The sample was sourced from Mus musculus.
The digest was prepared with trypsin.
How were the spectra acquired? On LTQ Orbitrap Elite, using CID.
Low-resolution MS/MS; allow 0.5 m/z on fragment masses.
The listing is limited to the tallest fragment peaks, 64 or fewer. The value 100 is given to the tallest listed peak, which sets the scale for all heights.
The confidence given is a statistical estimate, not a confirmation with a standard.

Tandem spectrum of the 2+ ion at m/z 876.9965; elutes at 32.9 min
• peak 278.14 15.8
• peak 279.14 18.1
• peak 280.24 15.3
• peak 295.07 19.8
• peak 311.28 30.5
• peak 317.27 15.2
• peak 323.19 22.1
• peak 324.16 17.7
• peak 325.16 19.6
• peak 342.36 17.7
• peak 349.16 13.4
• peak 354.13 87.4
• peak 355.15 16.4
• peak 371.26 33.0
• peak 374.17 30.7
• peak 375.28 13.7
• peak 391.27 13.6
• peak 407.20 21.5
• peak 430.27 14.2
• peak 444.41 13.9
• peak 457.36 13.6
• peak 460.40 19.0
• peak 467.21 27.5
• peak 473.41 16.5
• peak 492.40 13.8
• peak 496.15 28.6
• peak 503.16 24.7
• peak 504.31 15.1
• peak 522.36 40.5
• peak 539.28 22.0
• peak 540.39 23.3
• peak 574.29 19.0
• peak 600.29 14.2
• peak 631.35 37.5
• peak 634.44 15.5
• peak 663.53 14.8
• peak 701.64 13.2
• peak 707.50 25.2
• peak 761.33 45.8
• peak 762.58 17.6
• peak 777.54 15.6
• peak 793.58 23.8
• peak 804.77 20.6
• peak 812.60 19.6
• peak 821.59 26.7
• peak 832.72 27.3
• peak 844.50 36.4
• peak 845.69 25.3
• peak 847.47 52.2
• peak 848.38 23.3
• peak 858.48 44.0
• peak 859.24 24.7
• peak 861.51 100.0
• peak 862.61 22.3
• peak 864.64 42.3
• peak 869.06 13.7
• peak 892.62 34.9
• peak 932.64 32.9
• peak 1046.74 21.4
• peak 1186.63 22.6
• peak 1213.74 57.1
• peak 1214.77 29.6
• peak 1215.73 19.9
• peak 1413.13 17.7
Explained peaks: {"b3-NH3": 325.16, "b3": 342.36, "y3": 371.26, "b5-H2O": 522.36, "y5": 539.28, "b5": 540.39, "y7": 707.50, "a8": 793.58, "b8": 821.59, "y9": 861.51, "y9 isotope": 862.61, "b9": 892.62, "y10": 932.64, "b11": 1046.74, "y13": 1213.74}
Ranked matches: {"RGQPTPALAPGPAPAPVR": "strong"}
Modified residues: none | Monoisotopic mass: 1751.9795 Da | Mass error: -0.6 ppm | Matched intensity: 30% | Bond coverage: 7 of 17 | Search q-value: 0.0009 | Source protein: DnaJ homolog subfamily B member 6 (Dnajb6, O54946) | Protein positions: 246-263 | Organism: Mus musculus | Measured neutral mass: 1751.978 Da | Order not fixed by the main ion series: R1-Q3, P4-T5, P6-L8, P10-G11, P12-A13, P14-A15, P16-R18